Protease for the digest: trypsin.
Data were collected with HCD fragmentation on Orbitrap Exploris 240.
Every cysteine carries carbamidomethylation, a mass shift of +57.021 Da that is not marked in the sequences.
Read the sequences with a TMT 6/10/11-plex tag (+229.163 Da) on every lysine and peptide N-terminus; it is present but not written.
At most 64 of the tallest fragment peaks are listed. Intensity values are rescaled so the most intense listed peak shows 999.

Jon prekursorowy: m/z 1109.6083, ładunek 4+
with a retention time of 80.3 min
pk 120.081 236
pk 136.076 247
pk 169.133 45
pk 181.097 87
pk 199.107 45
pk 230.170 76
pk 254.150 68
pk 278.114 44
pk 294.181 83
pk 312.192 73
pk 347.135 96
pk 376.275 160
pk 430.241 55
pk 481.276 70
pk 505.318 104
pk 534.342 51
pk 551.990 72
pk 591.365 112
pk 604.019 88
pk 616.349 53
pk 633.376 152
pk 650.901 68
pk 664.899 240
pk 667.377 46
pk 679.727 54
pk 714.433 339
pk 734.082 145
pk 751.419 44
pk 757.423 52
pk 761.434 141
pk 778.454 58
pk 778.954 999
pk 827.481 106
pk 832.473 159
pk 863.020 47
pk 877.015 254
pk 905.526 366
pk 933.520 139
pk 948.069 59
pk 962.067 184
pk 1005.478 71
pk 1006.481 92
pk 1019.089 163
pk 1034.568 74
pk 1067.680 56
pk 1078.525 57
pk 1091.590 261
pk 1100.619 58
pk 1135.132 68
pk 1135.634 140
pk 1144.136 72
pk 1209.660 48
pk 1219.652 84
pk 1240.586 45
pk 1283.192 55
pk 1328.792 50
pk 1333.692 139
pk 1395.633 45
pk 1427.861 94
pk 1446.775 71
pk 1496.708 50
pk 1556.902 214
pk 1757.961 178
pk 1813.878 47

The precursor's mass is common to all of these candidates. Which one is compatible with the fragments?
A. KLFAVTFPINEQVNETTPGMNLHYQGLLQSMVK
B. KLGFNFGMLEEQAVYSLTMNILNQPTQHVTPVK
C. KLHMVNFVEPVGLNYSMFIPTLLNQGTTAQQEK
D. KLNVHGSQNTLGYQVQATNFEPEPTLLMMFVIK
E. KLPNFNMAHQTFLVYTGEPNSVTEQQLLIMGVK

KLHMVNFVEPVGLNYSMFIPTLLNQGTTAQQEK, option C. b and y ions with a match: 1 for A, 1 for B, 34 for C, 2 for D and 1 for E.

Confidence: secure, 99%
What each peak is: b9(2+) (778.954), b12(2+) (905.526), b8(2+) (714.433), y8 (1091.590), b11(2+) (877.015), immonium Y (136.076), b7(2+) (664.899), immonium F (120.081), b9 (1556.902), b13(2+) (962.067), y14 (1757.961), b14(2+) (1019.089), y1 (376.275), y5 (832.473), y3 (633.376), b15(3+) (734.082), y4 (761.434), b16-NH3(2+) (1135.634), y6 (933.520), y10 (1333.692), b6(2+) (591.365), b10(2+) (827.481), y2 (505.318), b8 (1427.861), b12(3+) (604.019), internal PT-H2O (181.097), y9 (1219.652), internal IPT-H2O (294.181), cleaved tag (230.170), y7 (1034.568), internal IPT (312.192), b10(3+) (551.990), b16(2+) (1144.136), y11 (1446.775), internal PVGLN (481.276), internal PVG (254.150), b16-H2O(2+) (1135.132), b15(2+) (1100.619), b5 (1067.680), b18(2+) (1283.192), b14(3+) (679.727), y3-NH3 (616.349), b5(2+) (534.342), b7 (1328.792), b17(2+) (1209.660), internal PTLLNQ (667.377), internal PT (199.107), internal NY (278.114)